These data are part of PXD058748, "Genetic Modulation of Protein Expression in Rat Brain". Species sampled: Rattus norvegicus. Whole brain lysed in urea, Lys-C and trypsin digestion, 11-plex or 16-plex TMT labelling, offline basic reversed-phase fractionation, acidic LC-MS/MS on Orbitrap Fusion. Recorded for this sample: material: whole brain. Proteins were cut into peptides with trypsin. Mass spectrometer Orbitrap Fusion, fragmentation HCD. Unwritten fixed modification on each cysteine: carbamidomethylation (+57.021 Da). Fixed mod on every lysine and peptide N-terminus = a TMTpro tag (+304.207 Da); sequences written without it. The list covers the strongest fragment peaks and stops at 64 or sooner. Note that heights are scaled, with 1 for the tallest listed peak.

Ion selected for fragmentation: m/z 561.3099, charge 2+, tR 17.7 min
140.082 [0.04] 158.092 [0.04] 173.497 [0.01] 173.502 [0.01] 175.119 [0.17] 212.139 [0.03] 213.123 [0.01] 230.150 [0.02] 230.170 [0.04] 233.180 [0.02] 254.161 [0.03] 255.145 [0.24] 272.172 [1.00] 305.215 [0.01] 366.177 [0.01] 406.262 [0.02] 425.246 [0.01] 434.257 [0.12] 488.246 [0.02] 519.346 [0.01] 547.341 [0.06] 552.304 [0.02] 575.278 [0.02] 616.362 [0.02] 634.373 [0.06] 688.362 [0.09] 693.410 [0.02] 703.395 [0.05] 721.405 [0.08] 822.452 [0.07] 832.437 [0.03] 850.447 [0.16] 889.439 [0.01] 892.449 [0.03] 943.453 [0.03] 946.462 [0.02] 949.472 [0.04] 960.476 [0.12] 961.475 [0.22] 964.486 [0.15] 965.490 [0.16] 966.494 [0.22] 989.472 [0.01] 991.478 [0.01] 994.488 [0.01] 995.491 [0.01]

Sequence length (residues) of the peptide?
The peptide is 7 residues long.

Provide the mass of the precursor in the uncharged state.
Mass (neutral) 1120.605 Da, computed as (m/z − 1.00728) × 2.

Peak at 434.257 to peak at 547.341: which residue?
The interval measures 113.084 and matches leucine or isoleucine (L/I), residue mass 113.084.

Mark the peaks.
175.119 (y1), 272.172 (y2), 488.246 (y4), 575.278 (y5), 688.362 (y6), 434.257 (b1), 547.341 (b2), 634.373 (b3), 721.405 (b4), 850.447 (b5), 158.092 (y1-NH3), 254.161 (y2-H2O), 255.145 (y2-NH3), 616.362 (b3-H2O), 703.395 (b4-H2O), 832.437 (b5-H2O), 406.262 (a1), 519.346 (a2), 693.410 (a4), 822.452 (a5), 552.304 (p-H2O++), 305.215 (tag ion)

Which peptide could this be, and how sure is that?
ELSSEPR
Estimated confidence: near certain, 99%

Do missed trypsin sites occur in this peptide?
Missed cleavages: none.

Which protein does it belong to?
Microtubule-associated protein 1A (Map1a, P34926), residues 497 to 503 (not unique: other genes encoding it, 2).